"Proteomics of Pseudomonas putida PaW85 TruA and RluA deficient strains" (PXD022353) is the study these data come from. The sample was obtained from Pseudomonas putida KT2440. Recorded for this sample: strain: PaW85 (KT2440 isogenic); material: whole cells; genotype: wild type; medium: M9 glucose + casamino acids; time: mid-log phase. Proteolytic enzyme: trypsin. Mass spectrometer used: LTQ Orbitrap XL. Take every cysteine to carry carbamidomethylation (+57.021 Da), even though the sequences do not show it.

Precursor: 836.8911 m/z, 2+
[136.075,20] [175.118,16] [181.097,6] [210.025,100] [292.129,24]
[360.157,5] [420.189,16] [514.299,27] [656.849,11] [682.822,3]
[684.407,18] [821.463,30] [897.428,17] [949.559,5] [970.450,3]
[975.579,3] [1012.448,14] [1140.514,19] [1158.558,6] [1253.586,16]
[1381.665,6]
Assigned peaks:
175.12	y(1) +R
897.43	y(8)
1012.45	y(9) +D
1140.51	y(10) +Q
1253.59	y(11) +L
1381.67	y(12) +Q
292.13	b(2) +YQ
420.19	b(3) +Q
682.82	y(12)-NH3²⁺
136.08	imm Y
Peptide candidates:
#1 YQQLQDGMSDFKGR	good
Modifications: none; Formula: C71H109N21O24S; Error: +0.1 ppm; Intensity explained: 41%; Bond coverage: 6 of 13; Neutral mass: 1671.768 Da